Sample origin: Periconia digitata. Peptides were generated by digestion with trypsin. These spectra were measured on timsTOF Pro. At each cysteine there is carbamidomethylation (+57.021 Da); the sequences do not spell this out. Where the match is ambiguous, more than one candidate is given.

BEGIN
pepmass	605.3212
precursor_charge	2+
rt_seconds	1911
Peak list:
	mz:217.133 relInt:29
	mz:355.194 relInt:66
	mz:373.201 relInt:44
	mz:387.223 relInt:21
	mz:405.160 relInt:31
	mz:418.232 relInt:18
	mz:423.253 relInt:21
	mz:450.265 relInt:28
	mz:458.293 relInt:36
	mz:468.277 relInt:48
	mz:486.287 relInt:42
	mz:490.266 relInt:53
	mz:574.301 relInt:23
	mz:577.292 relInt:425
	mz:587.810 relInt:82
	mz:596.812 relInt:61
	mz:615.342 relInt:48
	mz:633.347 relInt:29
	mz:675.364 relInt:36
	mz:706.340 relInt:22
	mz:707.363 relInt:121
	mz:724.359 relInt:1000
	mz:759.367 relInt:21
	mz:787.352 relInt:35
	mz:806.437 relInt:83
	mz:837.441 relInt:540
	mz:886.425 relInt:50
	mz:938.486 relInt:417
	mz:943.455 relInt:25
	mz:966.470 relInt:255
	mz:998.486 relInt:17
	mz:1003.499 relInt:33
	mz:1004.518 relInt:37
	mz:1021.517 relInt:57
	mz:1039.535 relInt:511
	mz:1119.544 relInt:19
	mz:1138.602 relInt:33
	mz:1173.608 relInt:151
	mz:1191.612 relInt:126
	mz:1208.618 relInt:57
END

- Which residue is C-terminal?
  Arginine, symbol R.

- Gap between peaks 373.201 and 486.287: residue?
  A gap of 113.086 fits leucine or isoleucine (L/I), residue mass 113.084.

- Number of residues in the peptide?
  Number of residues: 11.

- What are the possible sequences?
  * AVTTLFSSLDR (very strong, 99%)

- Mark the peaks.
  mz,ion
355.194,b4-H2O
373.201,b4
458.293,a5
468.277,b5-H2O
486.287,b5
490.266,y4
577.292,y5
596.812,p-NH3++
615.342,b6-H2O
706.340,y6-H2O
724.359,y6
837.441,y7
938.486,y8
1021.517,y9-H2O
1039.535,y9
1138.602,y10

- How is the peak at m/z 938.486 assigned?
  The peak at m/z 938.486 comes from y8, that is, the last 8 residues (TLFSSLDR), charge 1+.